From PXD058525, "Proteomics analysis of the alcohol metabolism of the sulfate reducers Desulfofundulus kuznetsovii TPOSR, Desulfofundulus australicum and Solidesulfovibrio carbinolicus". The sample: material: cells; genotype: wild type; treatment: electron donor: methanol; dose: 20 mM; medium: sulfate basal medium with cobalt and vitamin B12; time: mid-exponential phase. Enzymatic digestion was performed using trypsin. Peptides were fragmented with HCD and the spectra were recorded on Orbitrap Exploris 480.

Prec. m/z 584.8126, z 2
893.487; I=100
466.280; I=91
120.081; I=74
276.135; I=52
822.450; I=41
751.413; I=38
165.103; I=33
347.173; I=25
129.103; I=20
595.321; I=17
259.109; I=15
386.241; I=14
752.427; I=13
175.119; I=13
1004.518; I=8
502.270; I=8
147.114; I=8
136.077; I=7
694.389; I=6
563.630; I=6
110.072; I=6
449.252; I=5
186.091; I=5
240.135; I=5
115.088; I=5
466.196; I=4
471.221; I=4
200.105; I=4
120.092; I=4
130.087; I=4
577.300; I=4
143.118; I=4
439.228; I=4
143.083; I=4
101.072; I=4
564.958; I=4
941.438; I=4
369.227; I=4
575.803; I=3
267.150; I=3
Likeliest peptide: FQAAGVEPPPR
ID confidence: 99%
Modifications: none | Molecular formula: C53H81N15O15 | Precursor mass error: +6.0 ppm | Bonds covered: 8 of 10 | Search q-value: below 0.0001 | Measured neutral mass: 1167.611 Da | Order not fixed by the main ion series: F1-Q2
Explained peaks:
  101.072 imm(Q)
  115.088 int AA-CO
  120.081 imm(F)
  143.083 int AA
  175.119 y1
  200.105 int QA
  259.109 b2-NH3
  276.135 b2
  347.173 b3
  369.227 y3
  449.252 y4-NH3
  466.280 y4
  502.270 y10-H2O^2+
  575.803 precursor-H2O^2+
  595.321 y5
  694.389 y6
  751.413 y7
  822.450 y8
  893.487 y9
  1004.518 y10-NH3